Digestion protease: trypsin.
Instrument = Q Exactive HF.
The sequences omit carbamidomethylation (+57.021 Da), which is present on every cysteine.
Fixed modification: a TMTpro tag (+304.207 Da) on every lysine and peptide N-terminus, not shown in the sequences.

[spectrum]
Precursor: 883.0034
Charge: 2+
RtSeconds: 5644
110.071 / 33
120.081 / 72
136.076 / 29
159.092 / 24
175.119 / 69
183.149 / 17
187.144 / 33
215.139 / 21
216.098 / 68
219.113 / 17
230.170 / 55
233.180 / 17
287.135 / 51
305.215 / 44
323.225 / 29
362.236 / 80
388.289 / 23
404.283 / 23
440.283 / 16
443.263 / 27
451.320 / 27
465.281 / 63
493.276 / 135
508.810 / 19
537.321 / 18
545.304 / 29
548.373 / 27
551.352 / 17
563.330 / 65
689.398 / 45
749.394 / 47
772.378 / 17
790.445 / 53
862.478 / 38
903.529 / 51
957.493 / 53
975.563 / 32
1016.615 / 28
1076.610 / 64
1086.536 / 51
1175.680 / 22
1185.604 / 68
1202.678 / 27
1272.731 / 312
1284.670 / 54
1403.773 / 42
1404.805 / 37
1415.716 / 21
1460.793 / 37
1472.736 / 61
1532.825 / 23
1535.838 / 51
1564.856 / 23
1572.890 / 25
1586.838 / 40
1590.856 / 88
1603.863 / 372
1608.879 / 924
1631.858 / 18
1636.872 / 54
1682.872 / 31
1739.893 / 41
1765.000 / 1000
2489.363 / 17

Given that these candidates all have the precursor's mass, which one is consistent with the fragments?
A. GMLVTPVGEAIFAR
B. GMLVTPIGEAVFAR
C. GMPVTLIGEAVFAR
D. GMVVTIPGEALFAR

C, that is, GMPVTLIGEAVFAR. Matches among the b and y ions: 7 for A, 11 for B, 16 for C and 5 for D.

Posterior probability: 0.99
Peak annotations:
120.08 imm F
175.12 y(1)
305.22 whole tag
362.24 b(1)
465.28 a(2)
493.28 b(2)
563.33 y(5)
689.40 b(4)
749.39 y(7)
790.45 b(5)
862.48 y(8)
903.53 b(6)
975.56 y(9)
1016.62 b(7)
1076.61 y(10)
1175.68 y(11)
1202.68 b(9)
1272.73 y(12)
1403.77 y(13)
1572.89 b(13)-H2O
1765.00 precursor